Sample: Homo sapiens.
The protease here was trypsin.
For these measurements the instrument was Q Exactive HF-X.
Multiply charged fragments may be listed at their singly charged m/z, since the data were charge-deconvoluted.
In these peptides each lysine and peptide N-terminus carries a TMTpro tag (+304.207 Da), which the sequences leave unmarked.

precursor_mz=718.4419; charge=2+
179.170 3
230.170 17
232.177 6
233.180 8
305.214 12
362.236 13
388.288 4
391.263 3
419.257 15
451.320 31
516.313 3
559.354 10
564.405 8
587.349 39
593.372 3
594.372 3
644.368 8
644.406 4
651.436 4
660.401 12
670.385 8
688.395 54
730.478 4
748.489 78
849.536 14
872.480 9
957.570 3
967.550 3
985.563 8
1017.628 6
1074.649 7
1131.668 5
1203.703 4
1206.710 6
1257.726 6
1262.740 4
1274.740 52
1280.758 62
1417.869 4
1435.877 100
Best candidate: GGPATPSLK
Confidence: 99%
Formula: C52[13C]14H112N12[15N]4O18 | Calculated monoisotopic mass: 1434.8692 Da | Error: +0.1 ppm | Backbone bonds with an ion: 8 of 8 | Protein's organism: Homo sapiens | Neutral mass: 1434.869 Da
Fragment ions: 451.320 y1, 564.405 y2, 651.436 y3, 748.489 y4, 849.536 y5, 1017.628 y7, 1074.649 y8, 362.236 b1, 419.257 b2, 516.313 b3, 587.349 b4, 688.395 b5, 872.480 b7, 985.563 b8, 730.478 y4-H2O, 670.385 b5-H2O, 967.550 b8-H2O, 391.263 a2, 559.354 a4, 660.401 a5, 957.570 a8, 1435.877 prec, 305.214 cleaved tag